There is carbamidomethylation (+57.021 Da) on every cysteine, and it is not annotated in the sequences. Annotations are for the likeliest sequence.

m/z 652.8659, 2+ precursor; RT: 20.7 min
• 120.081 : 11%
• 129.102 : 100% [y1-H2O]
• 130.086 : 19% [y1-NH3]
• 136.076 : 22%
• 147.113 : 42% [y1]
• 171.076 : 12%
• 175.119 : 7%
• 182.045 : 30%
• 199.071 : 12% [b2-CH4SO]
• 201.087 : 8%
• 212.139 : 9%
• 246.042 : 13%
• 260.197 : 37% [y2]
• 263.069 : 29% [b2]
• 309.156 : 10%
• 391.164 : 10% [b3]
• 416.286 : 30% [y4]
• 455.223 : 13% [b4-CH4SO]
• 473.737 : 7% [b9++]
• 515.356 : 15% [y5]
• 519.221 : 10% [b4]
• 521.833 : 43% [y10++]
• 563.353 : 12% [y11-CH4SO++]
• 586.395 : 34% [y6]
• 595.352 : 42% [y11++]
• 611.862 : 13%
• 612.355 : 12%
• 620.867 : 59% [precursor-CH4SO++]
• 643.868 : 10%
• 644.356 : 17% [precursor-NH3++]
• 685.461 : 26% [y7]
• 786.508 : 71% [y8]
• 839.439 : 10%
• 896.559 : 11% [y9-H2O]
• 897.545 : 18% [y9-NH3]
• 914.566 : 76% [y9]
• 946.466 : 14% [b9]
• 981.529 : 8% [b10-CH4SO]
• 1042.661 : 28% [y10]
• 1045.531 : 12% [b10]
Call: DM[Oxidation]KQTVAVGVIK, 99%
Modified residues: oxidation on M2
Theoretical neutral mass: 1303.7170 Da
Error: +0.2 ppm
Matched intensity: 83%
Bonds covered: 11 of 11
Measured neutral mass: 1303.717 Da
Order not shown by the fragments: none

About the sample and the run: The sample was prepared from Stylophora pistillata. Sample details: material: whole body tissue; treatment: seawater pCO2 ~940 ppm; time: 62 days; medium: seawater at 28 C; method: Q Exactive HF, label-free. Cleaved with trypsin. Fragmentation was carried out by HCD.